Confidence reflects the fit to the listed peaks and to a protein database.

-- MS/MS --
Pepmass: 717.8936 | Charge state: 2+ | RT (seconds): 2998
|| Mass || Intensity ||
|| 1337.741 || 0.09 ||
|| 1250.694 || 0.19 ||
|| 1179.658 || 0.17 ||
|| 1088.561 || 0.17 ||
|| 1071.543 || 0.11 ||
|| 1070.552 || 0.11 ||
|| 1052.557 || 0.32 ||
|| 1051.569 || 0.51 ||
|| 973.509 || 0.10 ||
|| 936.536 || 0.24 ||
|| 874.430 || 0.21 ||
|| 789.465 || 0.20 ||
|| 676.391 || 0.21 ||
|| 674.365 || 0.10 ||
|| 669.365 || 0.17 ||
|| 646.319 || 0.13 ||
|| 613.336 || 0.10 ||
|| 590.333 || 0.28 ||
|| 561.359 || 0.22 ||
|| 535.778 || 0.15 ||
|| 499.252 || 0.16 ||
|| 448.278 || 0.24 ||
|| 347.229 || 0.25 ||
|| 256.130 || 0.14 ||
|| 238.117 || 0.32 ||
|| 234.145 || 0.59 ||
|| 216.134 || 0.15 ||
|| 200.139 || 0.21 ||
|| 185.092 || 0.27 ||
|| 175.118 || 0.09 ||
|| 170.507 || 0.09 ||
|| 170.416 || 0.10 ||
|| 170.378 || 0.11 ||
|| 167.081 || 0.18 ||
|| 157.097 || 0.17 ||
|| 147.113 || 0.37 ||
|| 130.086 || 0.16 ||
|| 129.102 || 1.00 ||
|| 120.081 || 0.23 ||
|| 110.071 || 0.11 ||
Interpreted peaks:
| m/z | ion |
|---|---|
| 147.113 | y1 +K |
| 234.145 | y2 +S |
| 347.229 | y3 +L |
| 448.278 | y4 +T |
| 561.359 | y5 +L |
| 676.391 | y6 +D |
| 789.465 | y7 +I |
| 936.536 | y8 +F |
| 1051.569 | y9 +D |
| 1179.658 | y10 +K |
| 590.333 | y10^2 |
| 1250.694 | y11 +A |
| 1337.741 | y12 +S |
| 669.365 | y12^2 |
| 185.092 | b2 +PS |
| 256.130 | b3 +A |
| 499.252 | b5 +KD |
| 646.319 | b6 +F |
| 874.430 | b8 +ID |
| 1088.561 | b10 +LT |
| 129.102 | y1-H2O |
| 130.086 | y1-NH3 |
| 216.134 | y2-H2O |
| 167.081 | b2-H2O |
| 238.117 | b3-H2O |
| 1070.552 | b10-H2O |
| 1071.543 | b10-NH3 |
| 535.778 | b10-H2O^2 |
| 157.097 | a2 |
| 200.139 | int. AK |
| 120.081 | imm F |
Sequences that fit:
1. PSAKDFIDLTLSK, high
PTMs: none
Chemical formula: C65H107N15O21
Precursor error: -2.8 ppm
Observed mass: 1433.773 Da

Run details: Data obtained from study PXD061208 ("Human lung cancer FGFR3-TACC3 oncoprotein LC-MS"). Organism: Homo sapiens. Sample conditions: strain: A549; material: cell lysate immunoprecipitate; genotype: FGFR3 overexpression; extract: anti-FLAG immunoprecipitation. Digestion of the proteins employed trypsin. The mass spectrometer used was Orbitrap Exploris 480, with HCD as the fragmentation method.